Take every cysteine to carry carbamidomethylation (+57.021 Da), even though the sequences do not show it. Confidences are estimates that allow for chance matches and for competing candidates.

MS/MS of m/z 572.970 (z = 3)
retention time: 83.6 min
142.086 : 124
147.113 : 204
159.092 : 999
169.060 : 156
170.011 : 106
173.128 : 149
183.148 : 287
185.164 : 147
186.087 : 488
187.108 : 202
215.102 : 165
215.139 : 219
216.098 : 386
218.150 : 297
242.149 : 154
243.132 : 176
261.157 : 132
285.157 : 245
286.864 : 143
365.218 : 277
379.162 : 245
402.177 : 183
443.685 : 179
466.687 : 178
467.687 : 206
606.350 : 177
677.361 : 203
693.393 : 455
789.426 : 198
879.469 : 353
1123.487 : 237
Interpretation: ANVDVEPIWSQLFAK (99%)
PTMs: none
Molecular formula: C80H121N19O23
Calculated mass: 1715.8883 Da
Share of listed intensity explained: 61%
Backbone bonds with an ion: 7 of 14
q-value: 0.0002
From protein: Large ribosomal subunit protein P1 (MMYC01_201111, A0A175WEH6)
Residues: 34-48
Measured neutral mass: 1715.888 Da
Stretches of unproven order: A1-N2, D4-I8, S10-L12
Fragment annotation: 147.113 is y1, 159.092 is imm(W), 169.060 is b2-NH3, 186.087 is b2, 187.108 is int(VD-CO), 215.102 is int(VD), 216.098 is int(SQ), 218.150 is y2, 242.149 is int(QL), 261.157 is int(LF), 285.157 is b3, 365.218 is y3, 402.177 is int(WSQ), 693.393 is y6, 879.469 is y7

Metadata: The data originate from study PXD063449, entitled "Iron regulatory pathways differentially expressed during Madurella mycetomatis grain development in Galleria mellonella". Organism(s): Madurella mycetomatis. Recorded for this sample: strain: MM55; material: mycelia; treatment: iron limitation; time: 7 days; medium: iron-deplete yeast nitrogen base with glucose and glutamine, pH 6.5; extract: SDS lysate, FASP tryptic digest. The digest was prepared with trypsin. Spectra were acquired by HCD fragmentation; the instrument was Q Exactive.